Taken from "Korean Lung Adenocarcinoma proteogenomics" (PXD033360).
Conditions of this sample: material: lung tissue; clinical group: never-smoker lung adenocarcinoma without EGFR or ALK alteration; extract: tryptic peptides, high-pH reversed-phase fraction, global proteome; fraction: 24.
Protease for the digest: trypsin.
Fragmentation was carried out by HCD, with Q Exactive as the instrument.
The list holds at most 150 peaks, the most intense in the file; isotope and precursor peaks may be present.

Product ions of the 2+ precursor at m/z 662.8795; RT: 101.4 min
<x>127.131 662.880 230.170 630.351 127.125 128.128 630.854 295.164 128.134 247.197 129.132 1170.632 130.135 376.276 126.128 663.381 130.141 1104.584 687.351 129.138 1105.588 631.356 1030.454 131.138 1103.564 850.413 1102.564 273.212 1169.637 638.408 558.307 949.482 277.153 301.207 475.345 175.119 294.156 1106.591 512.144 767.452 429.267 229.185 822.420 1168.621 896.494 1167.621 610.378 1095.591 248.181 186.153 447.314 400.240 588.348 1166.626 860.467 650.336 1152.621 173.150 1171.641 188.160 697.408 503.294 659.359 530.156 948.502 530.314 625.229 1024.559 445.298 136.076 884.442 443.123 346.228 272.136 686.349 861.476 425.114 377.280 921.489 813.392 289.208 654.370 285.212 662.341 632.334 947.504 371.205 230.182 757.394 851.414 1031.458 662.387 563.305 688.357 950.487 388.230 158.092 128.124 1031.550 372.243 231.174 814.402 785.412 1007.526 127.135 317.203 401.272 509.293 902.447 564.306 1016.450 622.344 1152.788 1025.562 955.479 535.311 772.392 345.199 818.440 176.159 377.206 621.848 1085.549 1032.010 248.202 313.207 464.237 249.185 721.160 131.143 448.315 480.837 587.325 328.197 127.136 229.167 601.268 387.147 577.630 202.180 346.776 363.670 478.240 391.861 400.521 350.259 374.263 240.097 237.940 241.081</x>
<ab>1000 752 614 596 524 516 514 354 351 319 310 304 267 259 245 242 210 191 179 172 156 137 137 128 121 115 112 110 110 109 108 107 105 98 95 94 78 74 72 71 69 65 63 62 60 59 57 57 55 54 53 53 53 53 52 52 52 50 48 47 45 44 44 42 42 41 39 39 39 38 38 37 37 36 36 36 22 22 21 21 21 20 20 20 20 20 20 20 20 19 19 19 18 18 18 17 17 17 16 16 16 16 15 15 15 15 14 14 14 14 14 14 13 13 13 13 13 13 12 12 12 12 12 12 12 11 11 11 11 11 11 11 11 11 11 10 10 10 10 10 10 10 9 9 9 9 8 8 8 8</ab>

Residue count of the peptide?
Its length is 7 residues.

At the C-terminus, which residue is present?
K = lysine.

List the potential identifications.
(tmt)-AQEEYVK(tmt) 0.99

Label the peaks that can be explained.
  127.131 tag reporter
  662.880 p++
  230.170 tag ion
  127.125 tag reporter
  128.128 tag reporter
  128.134 tag reporter
  129.132 tag reporter
  130.135 tag reporter
  376.276 y1
  126.128 tag reporter
  663.381 p++ M+1
  130.141 tag reporter
  687.351 b4
  129.138 tag reporter
  131.138 tag reporter
  850.413 b5
  273.212 a1
  638.408 y3
  558.307 b3
  949.482 b6
  301.207 b1
  475.345 y2
  767.452 y4
  429.267 b2
  822.420 a5
  896.494 y5
  659.359 a4
  530.314 a3
  1024.559 y6
  136.076 immonium Y
  377.280 y1 M+1
  921.489 a6
  654.370 p-NH3++
  851.414 b5 M+1
  688.357 b4 M+1
  950.487 b6 M+1
  128.124 tag reporter
  231.174 tag ion M+1
  1007.526 y6-NH3
  127.135 tag reporter
  401.272 a2
  1025.562 y6 M+1
  131.143 tag reporter
  127.136 tag reporter

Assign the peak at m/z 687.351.
m/z 687.351: b4, the first 4 residues (AQEE), charge 1+.

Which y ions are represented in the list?
y1, y2, y3, y4, y5 and y6.

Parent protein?
Fructose-bisphosphate aldolase A (ALDOA, P04075), residues 324 to 330.